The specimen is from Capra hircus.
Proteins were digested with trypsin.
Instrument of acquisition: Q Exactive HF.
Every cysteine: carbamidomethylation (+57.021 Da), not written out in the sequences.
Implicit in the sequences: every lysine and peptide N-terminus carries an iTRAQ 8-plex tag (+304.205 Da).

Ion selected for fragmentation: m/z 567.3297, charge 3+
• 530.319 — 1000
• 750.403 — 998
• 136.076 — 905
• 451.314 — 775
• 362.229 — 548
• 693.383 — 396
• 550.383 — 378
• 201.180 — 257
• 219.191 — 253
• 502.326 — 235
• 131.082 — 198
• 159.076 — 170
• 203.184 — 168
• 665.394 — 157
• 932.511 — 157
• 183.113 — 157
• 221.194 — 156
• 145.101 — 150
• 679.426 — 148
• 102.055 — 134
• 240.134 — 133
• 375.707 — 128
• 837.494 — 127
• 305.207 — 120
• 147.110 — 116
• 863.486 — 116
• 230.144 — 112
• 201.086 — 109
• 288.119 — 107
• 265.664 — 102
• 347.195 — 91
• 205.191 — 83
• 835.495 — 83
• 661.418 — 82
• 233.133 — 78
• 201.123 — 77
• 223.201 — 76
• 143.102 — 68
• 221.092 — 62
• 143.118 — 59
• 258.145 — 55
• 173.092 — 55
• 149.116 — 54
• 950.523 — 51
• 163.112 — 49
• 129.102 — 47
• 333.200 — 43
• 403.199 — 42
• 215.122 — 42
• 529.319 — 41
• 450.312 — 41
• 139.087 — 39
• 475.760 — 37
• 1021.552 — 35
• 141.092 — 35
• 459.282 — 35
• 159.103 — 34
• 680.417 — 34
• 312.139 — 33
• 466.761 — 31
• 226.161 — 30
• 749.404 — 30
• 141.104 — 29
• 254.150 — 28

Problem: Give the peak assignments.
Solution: 451.314 -> y1+; 226.161 -> y1++; 550.383 -> y2+; 679.426 -> y3+; 837.494 -> y5+; 362.229 -> b1+; 459.282 -> b2+; 530.319 -> b3+; 693.383 -> b4+; 750.403 -> b5+; 863.486 -> b6+; 950.523 -> b7+; 1021.552 -> b8+; 661.418 -> y3-H2O+; 932.511 -> b7-H2O+; 502.326 -> a3+; 835.495 -> a6+; 131.082 -> int SA-CO; 159.076 -> int SA; 173.092 -> int AE-CO; 183.113 -> int LS-H2O; 201.086 -> int AE; 201.123 -> int LS; 221.092 -> int YG; 240.134 -> int GLS-H2O; 258.145 -> int GLS; 288.119 -> int SAE; 102.055 -> E immonium; 136.076 -> Y immonium

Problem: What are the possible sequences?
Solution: GPAYGLSAEVK
Confidence: 0.99

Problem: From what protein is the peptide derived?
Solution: Calponin (CNN1, A0A8C2R1M4), residues 88 to 98.